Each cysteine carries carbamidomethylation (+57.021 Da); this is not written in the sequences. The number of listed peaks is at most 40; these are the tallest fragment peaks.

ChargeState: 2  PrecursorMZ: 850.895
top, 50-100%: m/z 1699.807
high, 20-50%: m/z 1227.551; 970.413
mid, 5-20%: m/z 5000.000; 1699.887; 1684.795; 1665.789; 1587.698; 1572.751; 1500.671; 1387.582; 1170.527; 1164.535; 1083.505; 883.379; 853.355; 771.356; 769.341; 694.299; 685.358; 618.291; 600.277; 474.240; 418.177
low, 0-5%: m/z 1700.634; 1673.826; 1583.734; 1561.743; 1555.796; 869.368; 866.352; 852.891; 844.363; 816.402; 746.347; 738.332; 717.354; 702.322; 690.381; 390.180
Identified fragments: 418.177: internal SICG; 474.240: b(4); 600.277: b(6)-H2O; 618.291: b(6); 694.299: y(12)(2+); 769.341: y(6); 866.352: y(7)-NH3; 883.379: y(7); 970.413: y(8); 1083.505: y(9); 1170.527: y(10); 1227.551: y(11); 1387.582: y(12); 1500.671: y(13); 1587.698: y(14)
Match: ISICGSISNYNDTEK
Probability: 99%
Modified residues: only the fixed ones; Monoisotopic mass: 1699.7723 Da; Backbone bonds with an ion: 9 of 14; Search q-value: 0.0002; Order not shown by the fragments: Y10-K15

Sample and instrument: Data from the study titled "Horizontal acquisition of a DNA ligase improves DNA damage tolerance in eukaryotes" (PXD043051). Source species: Adineta vaga. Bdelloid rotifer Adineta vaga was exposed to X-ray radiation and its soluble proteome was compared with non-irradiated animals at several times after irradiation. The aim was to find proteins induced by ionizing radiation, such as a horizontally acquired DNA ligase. Conditions of this sample: material: whole animal soluble protein extract. Proteins were cut into peptides with trypsin. Spectrometer: timsTOF Pro.